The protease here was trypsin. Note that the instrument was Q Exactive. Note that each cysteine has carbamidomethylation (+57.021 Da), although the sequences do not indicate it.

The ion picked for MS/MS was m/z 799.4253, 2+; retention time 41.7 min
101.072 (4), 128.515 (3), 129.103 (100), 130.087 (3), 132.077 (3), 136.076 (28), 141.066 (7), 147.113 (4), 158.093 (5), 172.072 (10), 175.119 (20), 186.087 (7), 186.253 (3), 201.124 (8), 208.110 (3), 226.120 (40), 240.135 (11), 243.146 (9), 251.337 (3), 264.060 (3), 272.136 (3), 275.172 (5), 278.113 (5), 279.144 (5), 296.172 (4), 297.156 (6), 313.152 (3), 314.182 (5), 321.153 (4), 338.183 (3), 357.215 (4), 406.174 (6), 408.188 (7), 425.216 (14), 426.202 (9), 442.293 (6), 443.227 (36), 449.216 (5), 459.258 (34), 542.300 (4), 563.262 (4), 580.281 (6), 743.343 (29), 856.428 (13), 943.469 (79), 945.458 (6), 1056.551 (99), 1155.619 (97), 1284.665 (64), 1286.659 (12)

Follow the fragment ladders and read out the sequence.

Neutral mass 1596.836 Da (precursor m/z 799.4253, 2+).

The y ions, taken from the C-terminus, build up from water plus a proton (19.018):
y1 175.119: +156.101 = R
y2 338.183: +163.064 = Y
y4 580.281: +242.098 = a gap that may be N + Q (this step gives no order)
y5 743.343: +163.062 = Y
y6 856.428: +113.085 = L/I
y7 943.469: +87.041 = S
y8 1056.551: +113.082 = L/I
y9 1155.619: +99.068 = V
y10 1284.665: +129.046 = E
Beyond the last y ion, up to the whole peptide (MH+): 313.18 = an unresolved gap

Starting from a proton (1.007), the b series reads from the N-terminus:
b2 186.087: +185.080 = a gap that may be A + N, or G + Q (this step gives no order)
b3 314.182: +128.095 = K
b4 443.227: +129.045 = E
b5 542.300: +99.073 = V

Reading, N- to C-terminus: [gap 185.080]KEVLSLY[gap 242.098]YR (unresolved stretches are given as masses). I and L are not distinguished.

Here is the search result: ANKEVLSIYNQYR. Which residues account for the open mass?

- AN: calculated 185.080, observed 185.080
- NQ: calculated 242.102, observed 242.098
Its calculated mass is 1596.826 Da, and the precursor gives 1596.836.

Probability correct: 99%
Labelled peaks:
175.12,y1
338.18,y2
580.28,y4
743.34,y5
856.43,y6
943.47,y7
1056.55,y8
1155.62,y9
1284.67,y10
186.09,b2
314.18,b3
443.23,b4
542.30,b5
321.15,y2-NH3
449.22,y3-NH3
563.26,y4-NH3
296.17,b3-H2O
297.16,b3-NH3
425.22,b4-H2O
426.20,b4-NH3
158.09,a2
201.12,LS internal
243.15,NK internal
278.11,YN internal
357.22,KEV internal
406.17,YNQ internal
101.07,Q immonium
136.08,Y immonium